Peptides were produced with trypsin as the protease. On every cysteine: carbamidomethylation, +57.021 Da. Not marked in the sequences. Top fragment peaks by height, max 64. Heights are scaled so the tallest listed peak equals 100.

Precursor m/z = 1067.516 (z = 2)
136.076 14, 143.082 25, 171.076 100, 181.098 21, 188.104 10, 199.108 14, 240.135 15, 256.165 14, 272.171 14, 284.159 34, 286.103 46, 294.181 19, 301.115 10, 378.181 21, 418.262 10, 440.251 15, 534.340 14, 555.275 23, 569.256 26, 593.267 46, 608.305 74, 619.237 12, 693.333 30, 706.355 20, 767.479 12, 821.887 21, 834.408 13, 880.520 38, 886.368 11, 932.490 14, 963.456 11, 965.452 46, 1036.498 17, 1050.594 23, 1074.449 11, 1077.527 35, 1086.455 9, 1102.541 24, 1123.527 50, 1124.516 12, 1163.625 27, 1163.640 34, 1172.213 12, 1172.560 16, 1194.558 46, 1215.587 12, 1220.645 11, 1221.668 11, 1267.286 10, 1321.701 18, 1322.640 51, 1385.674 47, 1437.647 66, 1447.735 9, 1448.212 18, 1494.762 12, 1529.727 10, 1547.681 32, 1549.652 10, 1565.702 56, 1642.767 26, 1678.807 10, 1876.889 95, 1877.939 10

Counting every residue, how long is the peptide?
20 residues long.

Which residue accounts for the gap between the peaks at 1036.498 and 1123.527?
The spacing comes out at 87.029. That corresponds to serine (S), residue mass 87.032.

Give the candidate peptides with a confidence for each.
ASVPTIQDQASAMQLSQCAK
Assignment confidence: 99%

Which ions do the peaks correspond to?
1876.889 y17; 1437.647 y13; 1565.702 y14; 1123.527 y10; 593.267 y5; 1194.558 y11; 965.452 y8; 284.159 SVP internal; 1547.681 y14-18; 555.275 PTIQD internal; 378.181 y3; 706.355 y6; 1036.498 y9; 240.135 b3-18; 440.251 PTIQ internal; 834.408 y7; 1678.807 y15

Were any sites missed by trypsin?
No, none.

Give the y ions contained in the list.
y3, y5, y6, y7, y8, y9, y10, y11, y13, y14, y15 and y17.

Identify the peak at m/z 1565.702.
m/z 1565.702 corresponds to y14, i.e. the last 14 residues (QDQASAMQLSQCAK), charge 1+.

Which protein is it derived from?
Talin-1 (TLN1, Q9Y490), residues 1006 to 1025.